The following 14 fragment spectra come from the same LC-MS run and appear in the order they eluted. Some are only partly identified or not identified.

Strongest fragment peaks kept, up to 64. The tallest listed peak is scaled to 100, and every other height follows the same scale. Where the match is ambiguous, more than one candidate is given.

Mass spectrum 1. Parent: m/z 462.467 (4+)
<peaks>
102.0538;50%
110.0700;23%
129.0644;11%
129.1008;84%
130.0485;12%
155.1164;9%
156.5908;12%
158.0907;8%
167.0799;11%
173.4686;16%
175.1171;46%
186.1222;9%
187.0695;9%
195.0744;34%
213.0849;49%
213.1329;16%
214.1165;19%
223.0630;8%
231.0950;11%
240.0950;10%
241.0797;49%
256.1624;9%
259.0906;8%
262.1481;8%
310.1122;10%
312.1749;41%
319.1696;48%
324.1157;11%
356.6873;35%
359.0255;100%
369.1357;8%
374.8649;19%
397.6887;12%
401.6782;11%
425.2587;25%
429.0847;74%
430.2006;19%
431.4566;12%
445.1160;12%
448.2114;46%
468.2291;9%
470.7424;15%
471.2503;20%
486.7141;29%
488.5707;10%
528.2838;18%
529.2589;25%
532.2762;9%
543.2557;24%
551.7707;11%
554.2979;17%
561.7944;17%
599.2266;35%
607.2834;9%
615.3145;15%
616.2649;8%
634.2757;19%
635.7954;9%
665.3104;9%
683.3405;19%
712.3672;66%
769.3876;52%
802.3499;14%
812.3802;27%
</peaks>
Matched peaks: 175.1171 y1 +R, 262.1481 y2 +S, 319.1696 y3 +G, 448.2114 y4 +E, 634.2757 y6 +GE, 310.1122 b3 +GDH, 802.3499 b8, 401.6782 b8++, 486.7141 b10++ +P(+15.99)G, 543.2557 b11++ +L, 607.2834 b12++ +Q, 635.7954 b13++ +G, 158.0907 y1-NH3, 430.2006 y4-H2O, 616.2649 y6-H2O, 102.0538 immonium E, 110.0700 immonium H
Rank 1: GDHGQIGHP(+15.99)GLQGEEGSR (likely)

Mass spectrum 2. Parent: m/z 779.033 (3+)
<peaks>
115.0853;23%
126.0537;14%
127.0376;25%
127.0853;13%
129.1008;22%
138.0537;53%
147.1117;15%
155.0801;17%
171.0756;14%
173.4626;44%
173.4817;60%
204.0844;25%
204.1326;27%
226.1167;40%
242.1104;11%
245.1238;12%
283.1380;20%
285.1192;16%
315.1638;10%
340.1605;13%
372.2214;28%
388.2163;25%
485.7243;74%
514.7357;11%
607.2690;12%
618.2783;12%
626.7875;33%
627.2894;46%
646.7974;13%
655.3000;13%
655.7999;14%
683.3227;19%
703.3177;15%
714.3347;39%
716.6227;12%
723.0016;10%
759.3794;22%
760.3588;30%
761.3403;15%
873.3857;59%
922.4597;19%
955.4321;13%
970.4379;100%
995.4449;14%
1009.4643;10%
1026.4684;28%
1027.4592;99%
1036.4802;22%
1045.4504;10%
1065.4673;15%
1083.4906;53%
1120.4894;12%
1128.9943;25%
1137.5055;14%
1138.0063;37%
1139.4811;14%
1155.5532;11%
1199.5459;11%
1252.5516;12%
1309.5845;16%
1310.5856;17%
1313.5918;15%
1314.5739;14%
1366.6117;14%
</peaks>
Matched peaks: 147.1117 y1 +K, 204.1326 y2 +G, 703.3177 y7, 873.3857 y9 +P(+15.99)G, 970.4379 y10 +P, 485.7243 y10++, 1027.4592 y11 +G, 1252.5516 y13 +PQ, 626.7875 y13++, 1309.5845 y14 +G, 655.3000 y14++, 714.3347 b8, 955.4321 b11 +PGS, 1026.4684 b12 +A, 1083.4906 b13 +G, 683.3227 b16++ +PQG, 129.1008 y1-H2O, 315.1638 y3-H2O, 1137.5055 y12-H2O, 618.2783 y13-NH3++, 1009.4643 b12-NH3, 1065.4673 b13-H2O, 127.0853 int(PG-CO), 155.0801 int(PG), 171.0756 int(P(+15.99)G), 226.1167 int(PQ), 242.1104 int(PGS), 283.1380 int(GPQ), 340.1605 int(GPQG), 627.2894 y13++ M+1, 655.7999 y14++ M+1, 1310.5856 y14 M+1
Rank 1: GDAGVKGEPGSAGPQGPP(+15.99)GPSGEEGK (possible)

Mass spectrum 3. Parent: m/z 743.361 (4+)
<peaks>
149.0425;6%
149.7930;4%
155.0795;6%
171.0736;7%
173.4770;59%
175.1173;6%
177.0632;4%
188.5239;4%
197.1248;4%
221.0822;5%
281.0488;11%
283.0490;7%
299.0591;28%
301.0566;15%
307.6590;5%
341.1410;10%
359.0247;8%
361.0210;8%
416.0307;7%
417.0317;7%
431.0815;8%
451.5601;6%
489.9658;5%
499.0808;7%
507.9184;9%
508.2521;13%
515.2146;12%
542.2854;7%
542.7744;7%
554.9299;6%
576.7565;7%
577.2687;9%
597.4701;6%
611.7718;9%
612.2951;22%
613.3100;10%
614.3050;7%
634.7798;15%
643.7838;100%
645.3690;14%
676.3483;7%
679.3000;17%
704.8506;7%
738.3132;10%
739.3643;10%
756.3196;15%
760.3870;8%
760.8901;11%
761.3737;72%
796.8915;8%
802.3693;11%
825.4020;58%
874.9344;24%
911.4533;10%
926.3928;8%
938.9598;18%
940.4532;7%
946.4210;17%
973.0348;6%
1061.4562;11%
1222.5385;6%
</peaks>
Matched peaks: 175.1173 y1 +R, 542.2854 y11++, 676.3483 y14++ +PNG, 704.8506 y15++ +G, 761.3737 y16++ +P(+15.99), 507.9184 y16+++, 796.8915 y17++ +A, 825.4020 y18++ +G, 874.9344 y19++ +V, 938.9598 y21++ +GA, 515.2146 b5, 756.3196 b8 +PGS, 926.3928 b10 +P(+15.99)G, 1222.5385 b14, 611.7718 b14++, 738.3132 b8-H2O, 341.1410 int(GEPG), 508.2521 y16+++ M+1
Rank 1: GDRGEPGSP(+15.99)GPAGAVGAP(+15.99)GPNGPSGAVGRP(+15.99)GNR (unlikely)

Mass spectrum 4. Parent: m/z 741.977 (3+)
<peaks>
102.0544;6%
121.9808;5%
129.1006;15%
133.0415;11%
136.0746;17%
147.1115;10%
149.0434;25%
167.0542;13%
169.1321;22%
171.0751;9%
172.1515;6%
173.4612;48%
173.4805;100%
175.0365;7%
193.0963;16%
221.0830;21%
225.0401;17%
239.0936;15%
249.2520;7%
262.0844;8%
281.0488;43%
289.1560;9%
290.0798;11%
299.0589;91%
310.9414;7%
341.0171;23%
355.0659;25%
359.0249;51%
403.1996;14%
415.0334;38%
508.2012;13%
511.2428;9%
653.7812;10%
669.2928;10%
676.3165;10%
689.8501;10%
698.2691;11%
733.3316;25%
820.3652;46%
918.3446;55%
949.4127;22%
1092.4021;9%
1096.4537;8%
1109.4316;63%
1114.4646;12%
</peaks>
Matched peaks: 289.1560 y3 +GGR, 403.1996 y4 +N, 676.3165 y6 +C(+57.02)L, 733.3316 y7 +G, 820.3652 y8 +S, 949.4127 y9 +E, 1109.4316 y10 +C(+57.02), 918.3446 b9, 508.2012 b10++ +P, 1114.4646 b11 +V, 1092.4021 y10-NH3, 1096.4537 b11-H2O, 193.0963 a2, 102.0544 immonium E, 133.0415 immonium C(cam), 136.0746 immonium Y
Rank 1: GYSGAHC(+57.02)GQPVC(+57.02)ESGC(+57.02)LNGGR via the M+1 peak (probable)
Calculated mass: 2221.9052 Da | Protein: Fibrillin-1 (ROHU_027527, A0A498M6Z5)

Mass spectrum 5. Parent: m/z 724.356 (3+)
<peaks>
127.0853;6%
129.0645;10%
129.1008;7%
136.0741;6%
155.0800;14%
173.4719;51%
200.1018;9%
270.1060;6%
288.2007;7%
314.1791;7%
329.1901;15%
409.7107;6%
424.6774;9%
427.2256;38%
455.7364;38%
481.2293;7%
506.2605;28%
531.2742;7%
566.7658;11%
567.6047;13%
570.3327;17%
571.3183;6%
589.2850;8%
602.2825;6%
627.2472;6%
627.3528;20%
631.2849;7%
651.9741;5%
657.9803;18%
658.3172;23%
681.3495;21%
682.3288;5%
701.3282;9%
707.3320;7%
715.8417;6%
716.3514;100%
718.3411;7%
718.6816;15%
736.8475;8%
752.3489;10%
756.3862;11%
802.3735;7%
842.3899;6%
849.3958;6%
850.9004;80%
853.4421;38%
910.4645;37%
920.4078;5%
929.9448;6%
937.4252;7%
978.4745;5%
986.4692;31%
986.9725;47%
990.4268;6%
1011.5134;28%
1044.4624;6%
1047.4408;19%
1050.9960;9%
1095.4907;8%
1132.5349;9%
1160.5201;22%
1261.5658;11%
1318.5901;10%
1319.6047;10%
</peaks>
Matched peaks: 329.1901 y3 +GPR, 570.3327 y5 +P(+15.99)K, 627.3528 y6 +G, 314.1791 y6++, 756.3862 y7 +E, 853.4421 y8 +P, 427.2256 y8++, 910.4645 y9 +G, 455.7364 y9++, 1011.5134 y10 +T, 506.2605 y10++, 929.9448 y18++, 986.4692 y19++ +P(+15.99), 657.9803 y19+++, 129.0645 b2 +AG, 200.1018 b3 +A, 990.4268 b10, 1047.4408 b11 +G, 1160.5201 b12 +L, 1261.5658 b13 +T, 631.2849 b13++, 1318.5901 b14 +G, 718.3411 prec-H2O+++, 127.0853 int(GP-CO), 155.0800 int(GP), 136.0741 immonium Y, 658.3172 y19+++ M+1, 718.6816 prec-H2O+++ M+1, 986.9725 y19++ M+1, 1319.6047 b14 M+1
Rank 1: AGAP(+15.99)GYRGDEGLTGPEGP(+15.99)KGPR (likely)

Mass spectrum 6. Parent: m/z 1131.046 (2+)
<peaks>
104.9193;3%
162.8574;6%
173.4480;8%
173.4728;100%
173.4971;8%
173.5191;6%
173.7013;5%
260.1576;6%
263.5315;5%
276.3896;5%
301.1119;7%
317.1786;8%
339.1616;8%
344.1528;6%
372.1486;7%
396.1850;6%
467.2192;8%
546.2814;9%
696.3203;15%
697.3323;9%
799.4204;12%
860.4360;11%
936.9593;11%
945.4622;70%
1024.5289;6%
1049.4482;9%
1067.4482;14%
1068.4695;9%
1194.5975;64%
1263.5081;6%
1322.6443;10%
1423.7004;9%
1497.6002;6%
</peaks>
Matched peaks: 260.1576 y2 +P(+15.99)K, 317.1786 y3 +G, 546.2814 y6 +GAT, 799.4204 y9 +GPV, 1024.5289 y11 +PQ, 1194.5975 y13 +P(+15.99)G, 1322.6443 y15 +GA, 1423.7004 y16 +T, 860.4360 y20++, 945.4622 y22++ +P(+15.99)G, 301.1119 b4, 372.1486 b5 +A, 1049.4482 b14-H2O, 344.1528 a5, 339.1616 int(AP(+15.99)GP), 396.1850 int(P(+15.99)GPQ), 467.2192 int(P(+15.99)GPAGA)
Rank 1: GDAGAP(+15.99)GPAGATGAP(+15.99)GPQGPVGATGP(+15.99)K (unlikely)

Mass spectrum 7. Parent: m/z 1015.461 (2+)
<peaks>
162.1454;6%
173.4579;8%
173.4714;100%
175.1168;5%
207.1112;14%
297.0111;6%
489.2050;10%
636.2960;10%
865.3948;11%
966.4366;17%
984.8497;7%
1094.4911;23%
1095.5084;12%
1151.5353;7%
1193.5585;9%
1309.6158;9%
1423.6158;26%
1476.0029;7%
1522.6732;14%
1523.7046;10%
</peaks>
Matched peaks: 175.1168 y1 +R, 636.2960 y6, 865.3948 y9 +SAA, 966.4366 y10 +T, 1094.4911 y11 +Q, 1193.5585 y12 +V, 1423.6158 y14 +DD, 1522.6732 y15 +V, 489.2050 b5-H2O, 207.1112 a2
Rank 1: SFNSAVDDVQTSAASSEASR via the M+1 peak (probable)
Calculated mass: 2027.9032 Da

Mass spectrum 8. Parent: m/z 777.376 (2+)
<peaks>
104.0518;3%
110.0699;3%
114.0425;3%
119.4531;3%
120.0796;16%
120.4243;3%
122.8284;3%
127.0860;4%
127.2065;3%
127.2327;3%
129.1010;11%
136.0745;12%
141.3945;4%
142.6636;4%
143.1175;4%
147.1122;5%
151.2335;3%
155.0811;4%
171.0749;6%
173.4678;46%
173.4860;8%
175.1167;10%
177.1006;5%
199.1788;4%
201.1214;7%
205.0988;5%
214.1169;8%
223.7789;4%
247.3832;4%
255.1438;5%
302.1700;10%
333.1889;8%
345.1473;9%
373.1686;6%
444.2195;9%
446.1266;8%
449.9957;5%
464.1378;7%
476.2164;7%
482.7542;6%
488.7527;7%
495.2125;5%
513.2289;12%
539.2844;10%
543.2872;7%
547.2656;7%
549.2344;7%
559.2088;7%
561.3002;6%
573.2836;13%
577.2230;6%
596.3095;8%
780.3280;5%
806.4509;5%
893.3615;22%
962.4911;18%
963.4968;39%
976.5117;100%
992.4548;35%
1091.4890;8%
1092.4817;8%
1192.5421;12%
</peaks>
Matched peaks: 147.1122 y1 +K, 547.2656 y5, 893.3615 y8 +C(+57.02)AD, 1091.4890 y10 +VV, 1192.5421 y11 +T, 214.1169 b3 +VGG, 561.3002 b6 +FTV, 201.1214 y2-NH3, 444.2195 b5-H2O, 543.2872 b6-H2O, 129.1010 a2, 120.0796 immonium F
Rank 1: VGGFTVVC(+57.02)ADAEEAK via the M+1 peak (probable)
Calculated mass: 1551.7239 Da

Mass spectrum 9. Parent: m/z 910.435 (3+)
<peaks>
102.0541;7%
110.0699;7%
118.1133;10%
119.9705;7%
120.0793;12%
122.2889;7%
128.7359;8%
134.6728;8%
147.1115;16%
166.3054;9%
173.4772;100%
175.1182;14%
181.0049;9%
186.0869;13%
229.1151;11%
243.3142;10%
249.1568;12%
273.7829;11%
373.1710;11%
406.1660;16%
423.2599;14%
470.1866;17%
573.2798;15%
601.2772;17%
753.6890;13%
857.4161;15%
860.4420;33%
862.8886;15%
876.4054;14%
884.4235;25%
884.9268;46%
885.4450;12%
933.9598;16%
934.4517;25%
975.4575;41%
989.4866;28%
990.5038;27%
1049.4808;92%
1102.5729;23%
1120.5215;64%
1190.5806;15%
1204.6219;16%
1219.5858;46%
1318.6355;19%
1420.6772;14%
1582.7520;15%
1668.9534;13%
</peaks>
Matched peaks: 147.1115 y1 +K, 423.2599 y3 +YI, 860.4420 y7, 989.4866 y8 +E, 1102.5729 y9 +L, 1318.6355 y11 +DT, 1582.7520 y13 +YT, 884.4235 y15++ +GQ, 933.9598 y16++ +V, 990.5038 y17++ +L, 373.1710 b4, 470.1866 b5-NH3, 102.0541 immonium E, 110.0699 immonium H, 884.9268 y15++ M+1
Rank 1: VSEGNDM(+15.99)LVGQYTDTLETQHAYIK via the M+1 peak (probable)
Calculated mass: 2727.2698 Da | Protein: Fibrinogen beta chain (H4Q32_005524, A0ABQ8N0V5)

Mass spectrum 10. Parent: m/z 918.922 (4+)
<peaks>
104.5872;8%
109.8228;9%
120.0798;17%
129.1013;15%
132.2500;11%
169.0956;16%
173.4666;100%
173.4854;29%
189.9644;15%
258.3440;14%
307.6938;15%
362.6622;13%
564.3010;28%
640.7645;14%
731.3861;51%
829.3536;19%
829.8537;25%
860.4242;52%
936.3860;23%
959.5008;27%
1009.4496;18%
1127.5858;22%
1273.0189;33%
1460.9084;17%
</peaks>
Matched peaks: 731.3861 y7, 860.4242 y8 +E, 959.5008 y9 +V, 1127.5858 y11 +PA, 564.3010 y11++, 829.3536 b13++, 129.1013 y1-H2O, 120.0798 immonium F, 829.8537 b13++ M+1
Rank 1: YC(+57.02)C(+57.02)EHLLEHITSNPDFQGGGGGGGPAVEPSVDSVK via the M+2 peak (possible)

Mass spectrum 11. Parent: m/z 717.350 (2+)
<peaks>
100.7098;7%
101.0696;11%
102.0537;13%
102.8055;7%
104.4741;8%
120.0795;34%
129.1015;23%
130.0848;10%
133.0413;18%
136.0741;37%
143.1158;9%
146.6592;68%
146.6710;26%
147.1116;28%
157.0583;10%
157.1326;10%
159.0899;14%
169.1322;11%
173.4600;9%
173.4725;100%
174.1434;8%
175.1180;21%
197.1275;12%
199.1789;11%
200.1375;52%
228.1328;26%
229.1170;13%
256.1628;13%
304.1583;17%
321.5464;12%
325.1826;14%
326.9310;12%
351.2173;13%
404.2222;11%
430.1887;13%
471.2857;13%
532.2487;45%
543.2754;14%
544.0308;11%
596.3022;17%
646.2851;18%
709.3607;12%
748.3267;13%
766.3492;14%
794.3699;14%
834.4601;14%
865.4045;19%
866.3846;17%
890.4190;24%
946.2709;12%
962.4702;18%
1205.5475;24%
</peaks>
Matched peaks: 147.1116 y1 +K, 532.2487 y4 +PQC(+57.02), 646.2851 y5 +N, 890.4190 y7 +LM, 1205.5475 y10 +SDL, 228.1328 b2 +NL, 430.1887 b4 +SD, 543.2754 b5 +L, 129.1015 y1-H2O, 130.0848 y1-NH3, 200.1375 a2, 101.0696 immonium Q, 133.0413 immonium C(cam)
Rank 1: NLSDLLMNPQC(+57.02)K via the M+1 peak (confident)
Calculated mass: 1431.6850 Da

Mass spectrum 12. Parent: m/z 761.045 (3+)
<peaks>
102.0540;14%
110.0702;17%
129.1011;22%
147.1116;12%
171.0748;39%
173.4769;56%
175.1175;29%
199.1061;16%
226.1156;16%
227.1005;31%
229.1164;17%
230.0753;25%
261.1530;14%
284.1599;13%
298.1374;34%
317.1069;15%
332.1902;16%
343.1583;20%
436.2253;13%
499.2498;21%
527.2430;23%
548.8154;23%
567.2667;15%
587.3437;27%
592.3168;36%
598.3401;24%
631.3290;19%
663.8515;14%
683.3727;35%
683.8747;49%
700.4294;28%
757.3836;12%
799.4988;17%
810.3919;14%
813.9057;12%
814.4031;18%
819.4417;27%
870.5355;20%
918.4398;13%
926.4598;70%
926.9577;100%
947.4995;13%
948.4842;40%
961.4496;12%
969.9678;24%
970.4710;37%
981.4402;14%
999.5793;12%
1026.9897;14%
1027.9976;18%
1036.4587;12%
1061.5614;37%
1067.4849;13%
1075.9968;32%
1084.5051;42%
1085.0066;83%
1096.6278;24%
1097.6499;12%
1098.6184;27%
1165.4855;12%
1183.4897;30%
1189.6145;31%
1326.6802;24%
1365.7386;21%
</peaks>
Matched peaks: 175.1175 y1 +R, 592.3168 y5, 819.4417 y7 +NI, 948.4842 y8 +E, 1061.5614 y9 +L, 1189.6145 y10 +Q, 1326.6802 y11 +H, 663.8515 y11++, 813.9057 y13++ +NW, 926.4598 y15++ +PQ, 969.9678 y16++ +S, 1026.9897 y17++ +N, 1084.5051 y18++ +N(+0.98), 229.1164 b2 +IN(+0.98), 343.1583 b3 +N, 527.2430 b5 +SP, 961.4496 y16-NH3++, 1075.9968 y18-NH3++, 499.2498 a5, 317.1069 int(N(+0.98)NS), 102.0540 immonium E, 110.0702 immonium H, 814.4031 y13++ M+1, 926.9577 y15++ M+1, 970.4710 y16++ M+1, 1085.0066 y18++ M+1
Rank 1: IN(+0.98)NSPQNWHQLENIGNFVR (confident)
Calculated mass: 2280.1036 Da

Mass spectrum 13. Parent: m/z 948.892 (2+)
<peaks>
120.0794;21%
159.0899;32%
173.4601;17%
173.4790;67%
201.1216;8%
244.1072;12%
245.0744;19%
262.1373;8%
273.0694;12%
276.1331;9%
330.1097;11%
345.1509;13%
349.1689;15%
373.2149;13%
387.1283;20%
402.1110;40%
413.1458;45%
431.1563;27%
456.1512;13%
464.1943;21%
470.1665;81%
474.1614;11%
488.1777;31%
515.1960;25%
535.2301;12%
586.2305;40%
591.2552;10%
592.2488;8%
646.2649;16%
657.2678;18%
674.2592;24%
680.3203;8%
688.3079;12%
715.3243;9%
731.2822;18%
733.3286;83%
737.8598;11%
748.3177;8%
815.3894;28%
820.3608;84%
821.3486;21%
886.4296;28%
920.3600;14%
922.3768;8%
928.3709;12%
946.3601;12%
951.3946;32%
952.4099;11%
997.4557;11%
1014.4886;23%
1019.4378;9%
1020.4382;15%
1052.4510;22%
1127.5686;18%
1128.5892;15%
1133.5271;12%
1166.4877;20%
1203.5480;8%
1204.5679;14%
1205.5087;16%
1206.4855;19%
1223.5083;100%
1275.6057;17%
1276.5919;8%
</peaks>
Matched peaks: 262.1373 y2 +DK, 349.1689 y3 +S, 464.1943 y4 +D, 535.2301 y5 +A, 733.3286 y7 +PT, 820.3608 y8 +S, 951.3946 y9 +M, 1052.4510 y10 +T, 1166.4877 y11 +N, 1223.5083 y12 +G, 330.1097 b3 +C(+39.99)SV, 431.1563 b4 +T, 488.1777 b5 +G, 674.2592 b6 +W, 731.2822 b7 +G, 946.3601 b9 +NT, 715.3243 y7-H2O, 1205.5087 y12-H2O, 1206.4855 y12-NH3, 413.1458 b4-H2O, 470.1665 b5-H2O, 201.1216 int(VT), 244.1072 int(GW), 345.1509 int(TGW), 159.0899 immonium W
Rank 1: C(+39.99)SVTGWGNTMSPTADSDK (likely)

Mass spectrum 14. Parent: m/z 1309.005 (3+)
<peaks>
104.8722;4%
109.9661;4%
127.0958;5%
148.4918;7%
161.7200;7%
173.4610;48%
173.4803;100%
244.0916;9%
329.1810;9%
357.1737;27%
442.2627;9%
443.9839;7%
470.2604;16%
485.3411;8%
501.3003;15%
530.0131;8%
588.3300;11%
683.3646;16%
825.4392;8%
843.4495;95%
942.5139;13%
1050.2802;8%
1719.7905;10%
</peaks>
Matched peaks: 501.3003 y5, 588.3300 y6 +S, 843.4495 y9 +PGT, 942.5139 y10 +V, 244.0916 b3 +GGE, 357.1737 b4 +I, 470.2604 b5 +I, 825.4392 y9-H2O, 329.1810 a4, 442.2627 a5
Rank 1: GGEIIPSGVTIQPSIASVMEGETLDLNC(+57.02)IVPGTSPASVK via the M+1 peak (possible)

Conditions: Sample origin: Labeo rohita. Experimental condition: material: intestine tissue; treatment: vehicle (PBS injection); time: 48 hours post infection. Proteins were subjected to digestion with trypsin. Spectra were recorded on Orbitrap Fusion using HCD fragmentation.